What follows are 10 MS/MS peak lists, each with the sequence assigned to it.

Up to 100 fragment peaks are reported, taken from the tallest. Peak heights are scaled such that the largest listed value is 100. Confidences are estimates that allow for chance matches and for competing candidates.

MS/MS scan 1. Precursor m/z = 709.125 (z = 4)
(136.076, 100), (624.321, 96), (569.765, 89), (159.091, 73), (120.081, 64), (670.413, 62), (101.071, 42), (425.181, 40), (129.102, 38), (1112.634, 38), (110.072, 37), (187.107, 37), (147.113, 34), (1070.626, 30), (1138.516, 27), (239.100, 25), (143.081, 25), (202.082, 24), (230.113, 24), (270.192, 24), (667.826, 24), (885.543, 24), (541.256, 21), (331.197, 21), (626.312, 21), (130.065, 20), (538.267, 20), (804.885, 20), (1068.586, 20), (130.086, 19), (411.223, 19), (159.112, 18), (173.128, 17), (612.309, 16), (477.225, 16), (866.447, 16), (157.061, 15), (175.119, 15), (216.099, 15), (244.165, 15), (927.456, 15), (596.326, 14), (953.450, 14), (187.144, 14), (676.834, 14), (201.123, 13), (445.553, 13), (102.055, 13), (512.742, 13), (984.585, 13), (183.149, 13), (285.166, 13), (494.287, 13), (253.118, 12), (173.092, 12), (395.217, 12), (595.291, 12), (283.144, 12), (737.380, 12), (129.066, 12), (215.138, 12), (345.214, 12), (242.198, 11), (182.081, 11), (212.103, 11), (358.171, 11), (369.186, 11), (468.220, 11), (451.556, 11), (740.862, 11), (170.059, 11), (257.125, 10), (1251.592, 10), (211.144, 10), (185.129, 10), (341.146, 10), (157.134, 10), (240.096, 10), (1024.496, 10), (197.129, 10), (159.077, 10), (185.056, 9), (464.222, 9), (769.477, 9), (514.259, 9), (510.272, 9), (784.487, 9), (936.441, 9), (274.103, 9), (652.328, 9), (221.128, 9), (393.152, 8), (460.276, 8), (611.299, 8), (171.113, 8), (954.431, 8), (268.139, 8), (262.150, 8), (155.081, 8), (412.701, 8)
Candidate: RTHVQDSEAGGITQQIGATNVPIEAIK, probability 99%
Formula: C120H201N37O42
Calculated monoisotopic mass: 2832.4730 Da
Peaks accounted for: 101.07 immonium Q, 102.06 immonium E, 110.07 immonium H, 129.10 y1-H2O, 130.09 y1-NH3, 147.11 y1, 212.10 GAT-H2O internal, 230.11 GAT internal, 358.17 TQQ internal, 369.19 b6^2+, 395.22 b3, 411.22 PIEA internal, 412.70 b7^2+, 451.56 b13^3+, 460.28 y4, 468.22 b8-H2O^2+, 477.23 b8^2+, 494.29 b4, 512.74 b9^2+, 541.26 b10^2+, 569.77 b11^2+, 626.31 b12^2+, 667.83 b13-H2O^2+, 670.41 y6, 676.83 b13^2+, 737.38 b6, 740.86 b14^2+, 769.48 y7, 804.89 b15^2+, 953.45 b8, 984.59 y9, 1024.50 b9, 1112.63 y11, 1138.52 b11, 1251.59 b12

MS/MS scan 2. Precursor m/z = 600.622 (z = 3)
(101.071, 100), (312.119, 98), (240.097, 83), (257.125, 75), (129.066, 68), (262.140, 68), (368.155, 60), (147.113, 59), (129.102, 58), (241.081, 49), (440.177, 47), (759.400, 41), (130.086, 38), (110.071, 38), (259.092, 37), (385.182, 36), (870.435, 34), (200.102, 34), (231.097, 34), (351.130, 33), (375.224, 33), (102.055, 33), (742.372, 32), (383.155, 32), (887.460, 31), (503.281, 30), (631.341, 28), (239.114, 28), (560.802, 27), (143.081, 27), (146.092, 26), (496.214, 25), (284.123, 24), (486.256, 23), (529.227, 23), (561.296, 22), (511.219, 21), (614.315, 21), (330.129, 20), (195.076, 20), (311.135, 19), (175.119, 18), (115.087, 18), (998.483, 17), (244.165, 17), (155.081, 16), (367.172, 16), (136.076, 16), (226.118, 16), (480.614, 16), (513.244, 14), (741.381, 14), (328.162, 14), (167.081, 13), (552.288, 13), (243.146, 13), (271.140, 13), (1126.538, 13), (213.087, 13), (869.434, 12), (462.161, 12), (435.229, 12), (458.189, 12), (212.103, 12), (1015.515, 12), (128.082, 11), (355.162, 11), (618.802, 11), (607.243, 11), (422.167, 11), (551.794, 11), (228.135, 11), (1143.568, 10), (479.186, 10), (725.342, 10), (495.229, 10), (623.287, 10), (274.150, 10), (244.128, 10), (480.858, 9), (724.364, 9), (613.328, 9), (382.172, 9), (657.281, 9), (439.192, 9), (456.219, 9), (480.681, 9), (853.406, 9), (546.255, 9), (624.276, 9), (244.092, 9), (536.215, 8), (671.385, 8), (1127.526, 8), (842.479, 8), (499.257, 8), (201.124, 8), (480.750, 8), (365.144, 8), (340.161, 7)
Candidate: EEAAGAQQQQQQQLDK, probability 99%
Formula: C72H118N24O30
Calculated monoisotopic mass: 1798.8446 Da
Protein's organism: Drosophila melanogaster
Peaks accounted for: 101.07 immonium Q, 102.06 a1, 115.09 AA-CO internal, 129.07 AG internal, 129.10 y1-H2O, 130.09 y1-NH3, 143.08 AA internal, 147.11 y1, 200.10 AQ internal, 231.10 a2, 241.08 b2-H2O, 244.13 y2-H2O, 257.13 QQ internal, 259.09 b2, 262.14 y2, 271.14 AAGA internal, 312.12 b3-H2O, 328.16 AQQ internal, 330.13 b3, 375.22 y3, 383.16 b4-H2O, 385.18 QQQ internal, 435.23 y7-H2O^2+, 440.18 b5-H2O, 456.22 AQQQ internal, 458.19 b5, 486.26 y4-NH3, 499.26 y8-H2O^2+, 503.28 y4, 511.22 b6-H2O, 513.24 QQQQ internal, 529.23 b6, 613.33 y5-H2O, 614.32 y5-NH3, 631.34 y5, 657.28 b7, 742.37 y6-NH3, 759.40 y6, 870.44 y7-NH3, 887.46 y7, 998.48 y8-NH3, 1015.52 y8, 1126.54 y9-NH3, 1143.57 y9

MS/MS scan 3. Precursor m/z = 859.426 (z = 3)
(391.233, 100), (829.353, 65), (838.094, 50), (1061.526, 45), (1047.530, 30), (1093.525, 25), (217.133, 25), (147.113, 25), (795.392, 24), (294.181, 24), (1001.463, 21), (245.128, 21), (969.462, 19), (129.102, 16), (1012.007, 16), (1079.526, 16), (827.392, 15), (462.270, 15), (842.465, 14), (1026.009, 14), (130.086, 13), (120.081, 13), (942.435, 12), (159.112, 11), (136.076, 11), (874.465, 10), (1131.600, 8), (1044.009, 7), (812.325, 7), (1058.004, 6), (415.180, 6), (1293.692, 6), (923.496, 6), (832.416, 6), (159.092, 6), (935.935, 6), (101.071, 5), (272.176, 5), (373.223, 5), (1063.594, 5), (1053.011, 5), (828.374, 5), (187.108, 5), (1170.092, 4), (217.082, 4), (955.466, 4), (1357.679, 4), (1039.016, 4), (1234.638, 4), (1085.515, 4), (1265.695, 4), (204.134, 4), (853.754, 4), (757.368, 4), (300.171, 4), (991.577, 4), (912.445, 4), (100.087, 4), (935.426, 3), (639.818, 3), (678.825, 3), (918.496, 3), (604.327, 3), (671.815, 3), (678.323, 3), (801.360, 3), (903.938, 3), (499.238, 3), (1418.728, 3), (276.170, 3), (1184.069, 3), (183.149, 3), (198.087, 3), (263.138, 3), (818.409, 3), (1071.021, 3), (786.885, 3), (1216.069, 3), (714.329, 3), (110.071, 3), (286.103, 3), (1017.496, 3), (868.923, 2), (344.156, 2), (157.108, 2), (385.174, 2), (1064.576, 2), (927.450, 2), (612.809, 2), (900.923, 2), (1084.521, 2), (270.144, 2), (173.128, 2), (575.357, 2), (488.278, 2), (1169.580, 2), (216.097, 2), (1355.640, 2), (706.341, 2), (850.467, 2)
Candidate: RGGGGGGSQDLPM[Oxidation]RPVDFSNLAPFK, probability 99%
Formula: C111H174N34O35S
Calculated monoisotopic mass: 2575.2602 Da
Protein's organism: Drosophila melanogaster
Peaks accounted for: 101.07 immonium Q, 120.08 immonium F, 129.10 y1-H2O, 130.09 y1-NH3, 147.11 y1, 198.09 SQ-H2O internal, 216.10 SQ internal, 217.13 PF-CO internal, 245.13 PF internal, 276.17 y2-H2O, 294.18 y2, 373.22 y3-H2O, 391.23 y3, 415.18 b10^2+, 462.27 y4, 499.24 b7, 575.36 y5, 671.82 b14^2+, 714.33 b9, 801.36 a10, 812.33 b10-NH3, 827.39 b17^2+, 829.35 b10, 838.09 parent-CH4SO^3+, 842.47 y15-CH4SO^2+, 853.75 parent-NH3^3+, 874.47 y15^2+, 900.92 b18^2+, 923.50 y8, 935.43 b19-H2O^2+, 935.94 b19-NH3^2+, 942.44 b11, 1001.46 b20^2+, 1058.00 b21^2+, 1084.52 b22-H2O^2+, 1093.53 b22^2+, 1234.64 y11

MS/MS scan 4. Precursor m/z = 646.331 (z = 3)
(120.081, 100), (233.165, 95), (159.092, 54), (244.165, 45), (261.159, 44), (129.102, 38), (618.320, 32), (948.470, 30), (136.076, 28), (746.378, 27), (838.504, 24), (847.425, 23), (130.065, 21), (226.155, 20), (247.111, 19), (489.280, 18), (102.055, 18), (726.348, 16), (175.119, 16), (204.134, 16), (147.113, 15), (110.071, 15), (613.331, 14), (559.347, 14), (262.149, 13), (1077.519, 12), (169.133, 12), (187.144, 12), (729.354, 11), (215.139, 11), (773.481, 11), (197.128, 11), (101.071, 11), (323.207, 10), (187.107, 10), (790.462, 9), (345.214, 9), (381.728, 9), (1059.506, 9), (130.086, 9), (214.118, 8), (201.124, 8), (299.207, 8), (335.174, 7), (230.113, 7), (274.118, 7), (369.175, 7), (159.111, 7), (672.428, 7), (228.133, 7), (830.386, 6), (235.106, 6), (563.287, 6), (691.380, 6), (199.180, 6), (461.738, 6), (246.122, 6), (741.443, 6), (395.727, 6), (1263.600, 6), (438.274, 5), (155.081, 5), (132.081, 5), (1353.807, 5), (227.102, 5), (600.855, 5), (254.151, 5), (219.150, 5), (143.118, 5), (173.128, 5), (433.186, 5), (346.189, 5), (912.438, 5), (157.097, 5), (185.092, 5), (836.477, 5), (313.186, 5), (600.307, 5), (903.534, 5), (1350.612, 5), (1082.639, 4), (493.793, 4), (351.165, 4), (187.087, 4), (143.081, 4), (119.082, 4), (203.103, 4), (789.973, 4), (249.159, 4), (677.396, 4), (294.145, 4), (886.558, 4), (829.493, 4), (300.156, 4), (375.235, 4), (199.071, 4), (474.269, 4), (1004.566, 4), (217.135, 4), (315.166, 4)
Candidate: LFVGGLSWETTQENLSR, probability 99%
Formula: C86H133N23O28
Calculated monoisotopic mass: 1935.9690 Da
Peaks accounted for: 101.07 immonium Q, 102.06 immonium E, 120.08 immonium F, 129.10 VG-CO internal, 157.10 VG internal, 159.09 immonium W, 173.13 LS-CO internal, 175.12 y1, 185.09 TT-H2O internal, 201.12 LS internal, 203.10 TT internal, 214.12 VGG internal, 228.13 NL internal, 230.11 TQ internal, 233.17 a2, 246.12 SW-CO internal, 261.16 b2, 262.15 y2, 274.12 SW internal, 315.17 NLS internal, 375.24 y3, 474.27 b5, 489.28 y4, 600.31 y5-H2O, 618.32 y5, 729.35 y6-NH3, 746.38 y6, 830.39 y7-NH3, 847.43 y7, 912.44 y16^2+, 948.47 y8, 1059.51 y9-H2O, 1077.52 y9, 1263.60 y10, 1350.61 y11

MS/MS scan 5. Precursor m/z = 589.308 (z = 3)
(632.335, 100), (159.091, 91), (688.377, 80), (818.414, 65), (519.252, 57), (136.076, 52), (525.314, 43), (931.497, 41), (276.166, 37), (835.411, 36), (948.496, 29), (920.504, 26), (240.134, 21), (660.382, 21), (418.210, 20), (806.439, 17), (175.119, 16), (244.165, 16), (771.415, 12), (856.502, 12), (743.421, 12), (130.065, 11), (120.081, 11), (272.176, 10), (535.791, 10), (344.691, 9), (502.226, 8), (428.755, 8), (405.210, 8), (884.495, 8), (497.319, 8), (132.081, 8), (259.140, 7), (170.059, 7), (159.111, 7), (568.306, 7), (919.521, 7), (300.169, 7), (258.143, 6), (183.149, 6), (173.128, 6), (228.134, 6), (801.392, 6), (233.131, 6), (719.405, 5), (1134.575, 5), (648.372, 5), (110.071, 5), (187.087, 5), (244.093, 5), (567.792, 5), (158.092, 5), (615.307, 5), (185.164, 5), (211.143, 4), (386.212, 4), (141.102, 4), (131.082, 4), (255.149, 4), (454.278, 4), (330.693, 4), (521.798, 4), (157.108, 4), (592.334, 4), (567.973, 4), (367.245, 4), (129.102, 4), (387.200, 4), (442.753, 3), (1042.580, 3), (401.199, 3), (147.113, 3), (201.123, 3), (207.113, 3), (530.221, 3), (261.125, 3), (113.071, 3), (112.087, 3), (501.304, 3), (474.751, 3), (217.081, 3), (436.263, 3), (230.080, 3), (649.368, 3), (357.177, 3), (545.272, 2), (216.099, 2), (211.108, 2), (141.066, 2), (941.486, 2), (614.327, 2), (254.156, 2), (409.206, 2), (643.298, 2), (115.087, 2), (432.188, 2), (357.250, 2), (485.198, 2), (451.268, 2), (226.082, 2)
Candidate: RPLSAYM[Oxidation]LWLNETR, probability 99%
Formula: C79H124N22O22S
Calculated monoisotopic mass: 1764.8981 Da
Protein's organism: Drosophila melanogaster
Peaks accounted for: 112.09 immonium R-NH3, 136.08 immonium Y, 157.11 y1-H2O, 158.09 y1-NH3, 159.09 immonium W, 173.13 LS-CO internal, 175.12 y1, 183.15 PL-CO internal, 201.12 LS internal, 211.14 PL internal, 216.10 NE-CO internal, 226.08 NE-H2O internal, 228.13 LN internal, 233.13 M[Oxidation]L-CO internal, 244.09 NE internal, 254.16 b5-H2O^2+, 259.14 y2-NH3, 261.13 M[Oxidation]L internal, 272.18 LW-CO internal, 276.17 y2, 300.17 LW internal, 344.69 b6^2+, 357.18 LNE internal, 367.25 b3, 387.20 y3-H2O, 401.20 y6-NH3^2+, 405.21 y3, 409.21 b7-H2O^2+, 418.21 b7^2+, 436.26 b4-H2O, 454.28 b4, 474.75 b8^2+, 497.32 a5, 502.23 y4-NH3, 519.25 y4, 525.31 b5, 567.79 b9^2+, 567.97 parent-CH4SO^3+, 568.31 parent-CH4SO^3+ iso1, 614.33 y5-H2O, 615.31 y5-NH3, 632.34 y5, 660.38 a6, 688.38 b6, 771.42 b7-CH4SO, 801.39 y6-NH3, 818.41 y6, 835.41 b7, 884.50 b8-CH4SO, 920.50 a8, 931.50 y7, 948.50 b8, 1134.58 b9

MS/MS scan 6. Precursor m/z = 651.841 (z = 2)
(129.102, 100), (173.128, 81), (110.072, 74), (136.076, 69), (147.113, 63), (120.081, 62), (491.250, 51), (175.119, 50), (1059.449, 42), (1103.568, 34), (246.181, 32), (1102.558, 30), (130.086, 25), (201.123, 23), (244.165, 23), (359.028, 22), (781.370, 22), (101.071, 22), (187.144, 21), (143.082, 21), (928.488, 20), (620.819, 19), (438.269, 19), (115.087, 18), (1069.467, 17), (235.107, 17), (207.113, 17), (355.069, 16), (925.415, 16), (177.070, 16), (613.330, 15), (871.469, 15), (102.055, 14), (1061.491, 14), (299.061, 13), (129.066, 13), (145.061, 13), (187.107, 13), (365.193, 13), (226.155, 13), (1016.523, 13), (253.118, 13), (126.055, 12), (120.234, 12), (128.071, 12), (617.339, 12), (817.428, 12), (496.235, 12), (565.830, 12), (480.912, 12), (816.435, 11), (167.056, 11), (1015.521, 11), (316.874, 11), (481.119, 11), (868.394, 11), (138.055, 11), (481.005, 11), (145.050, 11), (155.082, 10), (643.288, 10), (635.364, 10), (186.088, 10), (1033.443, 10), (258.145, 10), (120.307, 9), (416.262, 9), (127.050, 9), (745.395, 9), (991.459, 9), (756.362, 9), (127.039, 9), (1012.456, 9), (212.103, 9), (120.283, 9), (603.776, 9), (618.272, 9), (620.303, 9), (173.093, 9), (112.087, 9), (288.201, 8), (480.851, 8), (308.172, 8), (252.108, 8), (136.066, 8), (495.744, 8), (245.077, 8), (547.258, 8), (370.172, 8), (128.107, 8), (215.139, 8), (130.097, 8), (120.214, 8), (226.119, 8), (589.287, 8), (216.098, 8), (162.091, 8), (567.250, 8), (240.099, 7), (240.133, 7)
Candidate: TVSSGGGGGQVQLR, probability 90%
Formula: C52H91N19O20
Calculated monoisotopic mass: 1301.6688 Da
Protein's organism: Drosophila melanogaster
Peaks accounted for: 101.07 immonium Q, 112.09 immonium R-NH3, 173.13 a2, 175.12 y1, 201.12 b2, 288.20 y2, 416.26 y3, 871.47 y9, 928.49 y10, 1015.52 y11, 1016.52 y11 iso1, 1102.56 y12, 1103.57 y12 iso1

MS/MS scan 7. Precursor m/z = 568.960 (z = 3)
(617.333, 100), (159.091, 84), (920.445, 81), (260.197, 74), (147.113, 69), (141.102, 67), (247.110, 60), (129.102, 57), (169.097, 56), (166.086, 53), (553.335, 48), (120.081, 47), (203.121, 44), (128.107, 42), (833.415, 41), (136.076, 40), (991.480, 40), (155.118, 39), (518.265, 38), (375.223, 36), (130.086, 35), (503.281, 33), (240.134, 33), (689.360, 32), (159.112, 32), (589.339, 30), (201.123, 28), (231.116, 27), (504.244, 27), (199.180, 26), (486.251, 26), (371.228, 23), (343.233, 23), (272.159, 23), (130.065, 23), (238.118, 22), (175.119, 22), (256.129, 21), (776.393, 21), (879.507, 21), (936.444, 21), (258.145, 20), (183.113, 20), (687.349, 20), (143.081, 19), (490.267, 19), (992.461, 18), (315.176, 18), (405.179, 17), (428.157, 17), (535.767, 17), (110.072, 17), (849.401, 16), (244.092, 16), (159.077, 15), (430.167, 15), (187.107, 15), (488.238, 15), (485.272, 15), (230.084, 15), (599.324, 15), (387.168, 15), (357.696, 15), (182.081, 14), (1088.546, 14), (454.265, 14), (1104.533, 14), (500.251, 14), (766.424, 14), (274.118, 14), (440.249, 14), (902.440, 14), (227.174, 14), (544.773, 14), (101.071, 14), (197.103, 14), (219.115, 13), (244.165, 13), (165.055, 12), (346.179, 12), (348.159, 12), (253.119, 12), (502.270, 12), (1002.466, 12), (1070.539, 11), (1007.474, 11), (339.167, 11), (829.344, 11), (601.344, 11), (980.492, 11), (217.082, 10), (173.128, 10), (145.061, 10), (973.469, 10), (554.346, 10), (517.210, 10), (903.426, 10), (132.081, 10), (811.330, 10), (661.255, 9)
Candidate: VM[Oxidation]VTGLPASGSWQDLK, probability 99%
Formula: C75H121N19O24S
Calculated monoisotopic mass: 1703.8553 Da
Protein's organism: Drosophila melanogaster
Peaks accounted for: 101.07 immonium Q, 129.10 y1-H2O, 130.09 y1-NH3, 147.11 y1, 159.09 immonium W, 183.11 b2-CH4SO, 219.12 a2, 238.12 PAS-H2O internal, 240.13 VTG-H2O internal, 247.11 b2, 256.13 PAS internal, 258.15 VTG internal, 260.20 y2, 272.16 TGL internal, 346.18 b3, 348.16 M[Oxidation]VT internal, 371.23 VTGL internal, 375.22 y3, 405.18 M[Oxidation]VTG internal, 440.25 b5-CH4SO, 485.27 y4-H2O, 486.25 y4-NH3, 503.28 y4, 504.24 b5, 535.77 y10-H2O^2+, 544.77 y10^2+, 553.34 b6-CH4SO, 589.34 a6, 599.32 b6-H2O, 617.33 b6, 689.36 y5, 776.39 y6, 833.42 y7, 902.44 y8-H2O, 903.43 y8-NH3, 920.45 y8, 973.47 y9-H2O, 991.48 y9, 1088.55 y10

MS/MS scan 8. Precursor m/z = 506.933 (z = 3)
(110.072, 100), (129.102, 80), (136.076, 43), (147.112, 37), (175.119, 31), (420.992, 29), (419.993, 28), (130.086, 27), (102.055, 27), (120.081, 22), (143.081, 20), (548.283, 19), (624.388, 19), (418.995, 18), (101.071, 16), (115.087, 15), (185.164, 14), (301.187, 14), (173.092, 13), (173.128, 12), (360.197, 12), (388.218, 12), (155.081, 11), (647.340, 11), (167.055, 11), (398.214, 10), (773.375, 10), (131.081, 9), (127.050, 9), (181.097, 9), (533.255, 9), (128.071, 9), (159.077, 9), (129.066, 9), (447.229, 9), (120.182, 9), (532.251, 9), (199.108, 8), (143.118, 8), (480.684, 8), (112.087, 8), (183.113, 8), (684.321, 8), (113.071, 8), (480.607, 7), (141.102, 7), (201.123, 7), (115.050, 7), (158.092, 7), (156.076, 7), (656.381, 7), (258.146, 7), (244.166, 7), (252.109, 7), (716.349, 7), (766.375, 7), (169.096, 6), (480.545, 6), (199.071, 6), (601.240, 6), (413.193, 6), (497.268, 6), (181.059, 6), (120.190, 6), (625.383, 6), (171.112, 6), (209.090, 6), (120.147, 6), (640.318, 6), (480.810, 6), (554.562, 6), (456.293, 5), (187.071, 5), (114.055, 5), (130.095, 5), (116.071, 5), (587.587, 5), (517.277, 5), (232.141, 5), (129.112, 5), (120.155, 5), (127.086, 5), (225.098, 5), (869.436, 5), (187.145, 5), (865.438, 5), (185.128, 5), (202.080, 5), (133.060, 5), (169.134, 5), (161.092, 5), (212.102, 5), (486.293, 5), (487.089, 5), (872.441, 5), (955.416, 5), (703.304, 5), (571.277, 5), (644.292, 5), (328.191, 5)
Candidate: KAEGGATSAVVTSAGGR, probability 90%
Formula: C61H107N21O24
Calculated monoisotopic mass: 1517.7798 Da
Peaks accounted for: 102.06 immonium E, 112.09 immonium R-NH3, 129.11 immonium R, 158.09 y1-NH3, 175.12 y1, 183.11 b2-NH3, 232.14 y2, 301.19 a3, 360.20 y4, 447.23 y5, 548.28 y6, 647.34 y7, 684.32 b8-H2O, 773.38 b9, 872.44 b10

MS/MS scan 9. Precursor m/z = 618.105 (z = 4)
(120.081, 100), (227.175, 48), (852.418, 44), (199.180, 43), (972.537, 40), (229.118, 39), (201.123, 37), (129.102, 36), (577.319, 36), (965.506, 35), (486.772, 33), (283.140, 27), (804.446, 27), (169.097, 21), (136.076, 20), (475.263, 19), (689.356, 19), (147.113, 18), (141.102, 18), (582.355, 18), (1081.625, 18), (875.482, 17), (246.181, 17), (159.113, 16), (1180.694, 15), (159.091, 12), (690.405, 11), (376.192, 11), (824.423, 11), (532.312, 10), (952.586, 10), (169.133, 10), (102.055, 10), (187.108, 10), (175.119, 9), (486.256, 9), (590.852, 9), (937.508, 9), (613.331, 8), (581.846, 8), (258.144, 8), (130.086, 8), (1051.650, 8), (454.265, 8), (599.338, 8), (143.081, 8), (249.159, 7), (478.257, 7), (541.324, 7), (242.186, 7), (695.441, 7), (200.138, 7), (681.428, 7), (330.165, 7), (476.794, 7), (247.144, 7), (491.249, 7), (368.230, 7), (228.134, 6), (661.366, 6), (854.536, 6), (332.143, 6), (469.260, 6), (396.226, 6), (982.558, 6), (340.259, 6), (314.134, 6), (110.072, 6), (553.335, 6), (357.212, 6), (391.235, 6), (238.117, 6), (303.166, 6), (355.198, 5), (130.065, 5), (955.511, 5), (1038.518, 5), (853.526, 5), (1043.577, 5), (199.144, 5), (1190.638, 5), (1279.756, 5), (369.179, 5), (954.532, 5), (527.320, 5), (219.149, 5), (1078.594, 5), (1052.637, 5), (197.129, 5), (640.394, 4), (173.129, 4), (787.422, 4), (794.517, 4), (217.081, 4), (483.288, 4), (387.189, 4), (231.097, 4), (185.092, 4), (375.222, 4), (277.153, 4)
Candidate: VETGVLKPGTVVVFAPANITTEVK, probability 99%
Formula: C113H189N27O34
Calculated monoisotopic mass: 2468.3890 Da
Protein's organism: Drosophila melanogaster
Peaks accounted for: 102.06 immonium E, 120.08 immonium F, 129.10 y1-H2O, 130.09 y1-NH3, 141.10 AP-CO internal, 147.11 y1, 169.10 AP internal, 199.14 VV internal, 200.14 NI-CO internal, 201.12 a2, 219.15 VF-CO internal, 228.13 NI internal, 229.12 b2, 231.10 ET internal, 242.19 LK internal, 246.18 y2, 247.14 VF internal, 258.14 TGV internal, 283.14 PAN internal, 314.13 TTE-H2O internal, 330.17 b3, 332.14 TTE internal, 355.20 PGTV internal, 357.21 y3-H2O, 369.18 b4-H2O, 375.22 y3, 387.19 b4, 396.23 PANI internal, 454.27 PGTVV internal, 478.26 y9-NH3^2+, 486.26 b5, 486.77 y9^2+, 532.31 b11-H2O^2+, 553.34 PGTVVV internal, 577.32 y5, 581.85 b12-H2O^2+, 590.85 b12^2+, 599.34 b6, 690.41 y6, 787.42 y7-NH3, 804.45 y7, 875.48 y8, 954.53 y9-H2O, 955.51 y9-NH3, 972.54 y9, 982.56 b10, 1043.58 y10, 1081.63 b11, 1180.69 b12, 1190.64 y11, 1279.76 b13

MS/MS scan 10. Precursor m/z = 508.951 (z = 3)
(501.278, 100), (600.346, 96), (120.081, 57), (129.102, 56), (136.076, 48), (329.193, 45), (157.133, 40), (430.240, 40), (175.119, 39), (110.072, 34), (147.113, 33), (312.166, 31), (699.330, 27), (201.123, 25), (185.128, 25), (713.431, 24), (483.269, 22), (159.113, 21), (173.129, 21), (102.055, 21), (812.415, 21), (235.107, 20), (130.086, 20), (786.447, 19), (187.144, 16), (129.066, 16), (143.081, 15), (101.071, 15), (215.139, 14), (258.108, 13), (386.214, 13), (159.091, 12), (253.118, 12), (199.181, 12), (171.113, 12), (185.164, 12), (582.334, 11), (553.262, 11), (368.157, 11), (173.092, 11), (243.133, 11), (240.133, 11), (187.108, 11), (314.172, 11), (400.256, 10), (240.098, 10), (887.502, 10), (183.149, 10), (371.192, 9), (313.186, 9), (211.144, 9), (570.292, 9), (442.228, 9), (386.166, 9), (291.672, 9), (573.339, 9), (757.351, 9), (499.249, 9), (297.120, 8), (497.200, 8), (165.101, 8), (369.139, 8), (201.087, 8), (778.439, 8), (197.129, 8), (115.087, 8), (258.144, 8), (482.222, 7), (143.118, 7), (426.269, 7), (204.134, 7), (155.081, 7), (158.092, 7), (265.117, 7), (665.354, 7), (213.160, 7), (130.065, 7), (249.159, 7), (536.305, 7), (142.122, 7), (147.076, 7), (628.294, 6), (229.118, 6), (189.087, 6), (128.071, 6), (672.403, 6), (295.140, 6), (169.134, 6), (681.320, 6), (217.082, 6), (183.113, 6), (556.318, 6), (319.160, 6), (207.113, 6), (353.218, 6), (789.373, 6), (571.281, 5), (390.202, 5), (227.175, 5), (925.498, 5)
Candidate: ALEQGAEIIVATPGR, probability 99%
Formula: C66H113N19O22
Calculated monoisotopic mass: 1523.8308 Da
Protein's organism: Drosophila melanogaster
Peaks accounted for: 101.07 immonium Q, 102.06 immonium E, 129.07 GA internal, 143.12 VA-CO internal, 155.08 PG internal, 157.13 a2, 158.09 y1-NH3, 165.10 y3^2+, 171.11 VA internal, 173.09 AT internal, 175.12 y1, 185.13 b2, 185.16 IV-CO internal, 199.18 II-CO internal, 201.09 AE internal, 207.11 y4-NH3^2+, 213.16 IV internal, 215.14 LE-CO internal, 227.18 II internal, 240.10 EQ-H2O internal, 243.13 LE internal, 258.11 EQ internal, 291.67 y6-H2O^2+, 312.17 y3-NH3, 314.17 b3, 329.19 y3, 371.19 LEQ internal, 386.17 EQGA internal, 430.24 y4, 442.23 b4, 482.22 b5-NH3, 483.27 y5-H2O, 499.25 b5, 501.28 y5, 553.26 b6-NH3, 570.29 b6, 582.33 y6-H2O, 600.35 y6, 681.32 b7-H2O, 699.33 b7, 713.43 y7, 812.42 b8, 925.50 b9

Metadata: Sample origin: Drosophila melanogaster. The sample was digested using trypsin. Peptides were fragmented with HCD and the spectra were recorded on Q Exactive.